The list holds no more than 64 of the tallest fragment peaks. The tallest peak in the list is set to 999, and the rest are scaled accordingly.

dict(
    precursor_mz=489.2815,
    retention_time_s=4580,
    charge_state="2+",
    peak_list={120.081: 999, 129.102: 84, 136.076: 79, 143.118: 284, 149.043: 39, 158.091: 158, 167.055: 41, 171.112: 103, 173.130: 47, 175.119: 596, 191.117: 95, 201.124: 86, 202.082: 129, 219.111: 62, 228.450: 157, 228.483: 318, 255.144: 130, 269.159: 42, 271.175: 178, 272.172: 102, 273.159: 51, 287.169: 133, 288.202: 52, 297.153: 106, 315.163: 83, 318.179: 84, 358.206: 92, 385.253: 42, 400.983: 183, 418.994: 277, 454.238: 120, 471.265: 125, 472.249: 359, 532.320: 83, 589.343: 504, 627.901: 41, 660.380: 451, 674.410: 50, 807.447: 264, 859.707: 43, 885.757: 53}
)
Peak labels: 175.119 is y1, 272.172 is y2, 385.253 is y3, 532.320 is y4, 589.343 is y5, 660.380 is y6, 807.447 is y7, 171.112 is b2, 318.179 is b3, 158.091 is y1-NH3, 255.144 is y2-NH3, 143.118 is a2, 191.117 is internal FA-CO, 219.111 is internal FA, 120.081 is imm F
Ranking: {"GLFAGFLPR": "very strong"}
PTMs: none | Elemental formula: C48H72N12O10 | Calculated monoisotopic mass: 976.5494 Da | Error: -1.0 ppm | Intensity explained: 57% | Protein: Mitochondrial glutathione transporter SLC25A39 (SLC25A39, Q9BZJ4) | Location: 318-326 | Measured neutral mass: 976.548 Da | Stretches of unproven order: G1-L2

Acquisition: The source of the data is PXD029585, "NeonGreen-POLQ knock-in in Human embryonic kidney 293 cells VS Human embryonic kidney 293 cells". Source species: Homo sapiens. Recorded for this sample: strain: HEK-293T; material: nuclear extract; extract: mNeonGreen-Trap immunoprecipitation. The enzyme used for digestion was trypsin. Fragmentation was carried out by HCD, with Orbitrap Exploris 480 as the instrument.